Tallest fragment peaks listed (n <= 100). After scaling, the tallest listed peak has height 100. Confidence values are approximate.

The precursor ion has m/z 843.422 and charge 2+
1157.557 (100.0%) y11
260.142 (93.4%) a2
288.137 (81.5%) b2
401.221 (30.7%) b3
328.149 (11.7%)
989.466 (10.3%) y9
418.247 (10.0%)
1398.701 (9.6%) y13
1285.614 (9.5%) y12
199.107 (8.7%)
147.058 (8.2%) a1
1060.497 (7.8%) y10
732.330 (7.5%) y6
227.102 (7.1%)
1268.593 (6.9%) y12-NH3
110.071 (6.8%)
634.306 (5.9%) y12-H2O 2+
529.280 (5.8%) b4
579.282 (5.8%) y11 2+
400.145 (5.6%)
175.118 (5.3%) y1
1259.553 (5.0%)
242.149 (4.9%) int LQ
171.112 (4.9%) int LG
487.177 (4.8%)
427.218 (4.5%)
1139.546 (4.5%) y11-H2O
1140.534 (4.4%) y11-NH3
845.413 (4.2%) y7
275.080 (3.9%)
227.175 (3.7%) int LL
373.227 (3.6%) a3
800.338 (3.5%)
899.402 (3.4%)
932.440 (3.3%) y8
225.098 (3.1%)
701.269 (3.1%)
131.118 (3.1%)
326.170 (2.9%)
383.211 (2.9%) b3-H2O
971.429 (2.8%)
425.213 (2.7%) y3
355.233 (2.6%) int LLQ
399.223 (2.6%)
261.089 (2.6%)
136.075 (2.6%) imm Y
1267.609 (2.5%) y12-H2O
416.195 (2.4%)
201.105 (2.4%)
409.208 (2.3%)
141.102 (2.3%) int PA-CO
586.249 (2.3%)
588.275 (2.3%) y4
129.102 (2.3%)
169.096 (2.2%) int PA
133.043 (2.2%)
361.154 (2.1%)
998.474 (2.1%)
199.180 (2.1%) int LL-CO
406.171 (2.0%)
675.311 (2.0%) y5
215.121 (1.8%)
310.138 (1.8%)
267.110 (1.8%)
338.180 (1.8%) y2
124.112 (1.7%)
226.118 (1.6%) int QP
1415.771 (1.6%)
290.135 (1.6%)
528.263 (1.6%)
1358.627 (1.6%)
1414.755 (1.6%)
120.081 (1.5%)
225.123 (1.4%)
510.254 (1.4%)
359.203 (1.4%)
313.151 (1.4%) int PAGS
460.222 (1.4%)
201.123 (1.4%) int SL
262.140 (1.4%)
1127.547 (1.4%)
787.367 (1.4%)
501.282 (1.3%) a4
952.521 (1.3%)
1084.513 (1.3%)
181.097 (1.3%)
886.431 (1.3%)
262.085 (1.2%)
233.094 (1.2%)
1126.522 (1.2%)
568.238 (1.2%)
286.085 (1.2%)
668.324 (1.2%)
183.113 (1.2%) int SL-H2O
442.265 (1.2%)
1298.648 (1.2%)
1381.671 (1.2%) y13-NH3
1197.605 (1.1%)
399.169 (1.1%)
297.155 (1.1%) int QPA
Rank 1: [+43.0058]-MLLQPAGSLGSYSYR [near certain]
Elemental formula: C74H116N20O23S
Calculated monoisotopic mass: 1684.8243 Da
Share of listed intensity explained: 74%
Source protein: Prostaglandin-H2 D-isomerase (PTGDS, P41222)
Residues: 94-108
Protein's organism: Homo sapiens
Measured neutral mass: 1684.829 Da
Residues whose order the peaks leave open: M1-L2

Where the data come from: The sample derives from Homo sapiens. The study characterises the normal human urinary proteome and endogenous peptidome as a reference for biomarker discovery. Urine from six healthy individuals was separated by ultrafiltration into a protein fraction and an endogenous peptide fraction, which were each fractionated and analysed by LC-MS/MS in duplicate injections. The fragmentation method was HCD.